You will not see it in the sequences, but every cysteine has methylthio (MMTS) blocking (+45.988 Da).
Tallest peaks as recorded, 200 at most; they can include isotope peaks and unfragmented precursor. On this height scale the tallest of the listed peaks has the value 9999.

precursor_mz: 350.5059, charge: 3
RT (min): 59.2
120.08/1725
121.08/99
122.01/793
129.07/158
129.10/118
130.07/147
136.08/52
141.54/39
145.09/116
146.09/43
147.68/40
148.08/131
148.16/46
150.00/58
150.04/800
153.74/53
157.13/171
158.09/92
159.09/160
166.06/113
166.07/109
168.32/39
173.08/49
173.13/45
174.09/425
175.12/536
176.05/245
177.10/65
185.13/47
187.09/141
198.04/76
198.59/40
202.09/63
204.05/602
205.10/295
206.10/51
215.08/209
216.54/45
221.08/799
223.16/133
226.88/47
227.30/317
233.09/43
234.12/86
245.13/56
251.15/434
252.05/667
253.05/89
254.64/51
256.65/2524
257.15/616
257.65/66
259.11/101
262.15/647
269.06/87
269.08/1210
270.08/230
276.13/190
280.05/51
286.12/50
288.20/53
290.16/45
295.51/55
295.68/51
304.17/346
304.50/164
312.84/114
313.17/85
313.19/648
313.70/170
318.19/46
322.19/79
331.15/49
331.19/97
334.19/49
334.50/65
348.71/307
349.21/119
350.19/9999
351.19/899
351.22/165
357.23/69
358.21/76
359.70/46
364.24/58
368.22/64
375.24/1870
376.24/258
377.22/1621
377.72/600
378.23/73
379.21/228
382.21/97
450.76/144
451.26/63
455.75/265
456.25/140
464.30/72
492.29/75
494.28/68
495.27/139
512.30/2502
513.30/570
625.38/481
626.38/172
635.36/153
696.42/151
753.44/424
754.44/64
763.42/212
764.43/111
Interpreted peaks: 175.12 y1 +R, 262.15 y2 +S, 375.24 y3 +L, 512.30 y4 +H, 256.65 y4++, 625.38 y5 +I, 313.19 y5++, 696.42 y6 +A, 348.71 y6++, 753.44 y7 +G, 377.22 y7++, 450.76 y8++ +F, 158.09 y1-NH3, 245.13 y2-NH3, 357.23 y3-H2O, 358.21 y3-NH3, 494.28 y4-H2O, 495.27 y4-NH3, 368.22 y7-H2O++, 122.01 a1, 269.08 a2, 129.07 int. GA, 157.13 int. AI-CO, 177.10 int. FG-CO, 185.13 int. AI, 205.10 int. FG, 223.16 int. IH-CO, 251.15 int. IH, 276.13 int. FGA, 322.19 int. AIH, 364.24 int. IHL, 379.21 int. GAIH, 120.08 Imm-F, 121.08 Imm-F M+1, 206.10 int. FG M+1, 257.15 y4++ M+1, 257.65 y4++ M+2, 270.08 a2 M+1, 313.70 y5++ M+1, 349.21 y6++ M+1, 376.24 y3 M+1, 377.72 y7++ M+1, 378.23 y7++ M+2, 451.26 y8++ M+1, 513.30 y4 M+1, 626.38 y5 M+1, 754.44 y7 M+1
Candidate sequences:
#1 CFGAIHLSR (99%)
Modifications: only the fixed ones
Chemical formula: C45H72N14O11S2
Calculated monoisotopic mass: 1048.4946 Da
Share of listed intensity explained: 52%
Backbone bonds with an ion: 8 of 8
Measured neutral mass: 1048.496 Da

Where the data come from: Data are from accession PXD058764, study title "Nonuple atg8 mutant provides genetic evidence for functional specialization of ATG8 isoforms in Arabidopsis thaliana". Species of origin: Arabidopsis thaliana. Sample conditions: strain: Col-0; material: seedlings, 7-day-old; extract: streptavidin pull-down of biotinylated proteins, on-bead trypsin digest. Proteins were subjected to digestion with trypsin. Precursors were fragmented using HCD; instrument: Orbitrap Exploris 480.